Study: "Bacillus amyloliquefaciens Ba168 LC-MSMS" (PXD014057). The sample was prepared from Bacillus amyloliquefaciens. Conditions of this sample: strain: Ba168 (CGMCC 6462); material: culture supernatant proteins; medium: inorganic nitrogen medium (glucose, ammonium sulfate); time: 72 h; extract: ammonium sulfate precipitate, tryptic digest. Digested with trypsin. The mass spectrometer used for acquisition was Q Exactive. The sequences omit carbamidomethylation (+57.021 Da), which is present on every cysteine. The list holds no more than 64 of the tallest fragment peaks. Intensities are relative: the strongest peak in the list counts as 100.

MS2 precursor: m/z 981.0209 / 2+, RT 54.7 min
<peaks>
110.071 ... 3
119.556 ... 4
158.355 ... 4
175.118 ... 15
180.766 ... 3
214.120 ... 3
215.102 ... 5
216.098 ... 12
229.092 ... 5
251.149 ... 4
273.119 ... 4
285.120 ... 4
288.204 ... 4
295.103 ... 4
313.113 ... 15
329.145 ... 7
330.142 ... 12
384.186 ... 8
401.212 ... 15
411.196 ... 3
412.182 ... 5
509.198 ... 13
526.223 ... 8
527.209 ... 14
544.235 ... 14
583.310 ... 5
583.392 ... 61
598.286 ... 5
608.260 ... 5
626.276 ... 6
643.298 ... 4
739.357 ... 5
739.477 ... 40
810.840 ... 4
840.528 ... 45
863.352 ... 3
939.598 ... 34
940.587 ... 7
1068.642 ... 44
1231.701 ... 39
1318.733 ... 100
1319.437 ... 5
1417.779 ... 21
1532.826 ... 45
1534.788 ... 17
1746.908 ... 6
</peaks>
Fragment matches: {"175.118": "y1 +R", "288.204": "y2 +L", "583.392": "y5 +PVV", "739.477": "y7 +GV", "840.528": "y8 +T", "939.598": "y9 +V", "1068.642": "y10 +E", "1231.701": "y11 +Y", "1318.733": "y12 +S", "1532.826": "y14 +DV", "216.098": "b2 +TN", "273.119": "b3 +G", "330.142": "b4 +G", "544.235": "b6 +VD", "643.298": "b7 +V", "313.113": "b4-NH3", "411.196": "b5-H2O", "412.182": "b5-NH3", "526.223": "b6-H2O", "527.209": "b6-NH3", "626.276": "b7-NH3", "214.120": "int. GGV", "215.102": "int. VD", "229.092": "int. NGG", "329.145": "int. GGVD"}
Call: TNGGVDVSYEVTGVPVVLR (prob. 98%)
Chemical formula: C86H141N23O29; Calculated monoisotopic mass: 1960.0266 Da; Mass error: +0.4 ppm; Backbone bonds with an ion: 14 of 18; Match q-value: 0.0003; Neutral mass: 1960.027 Da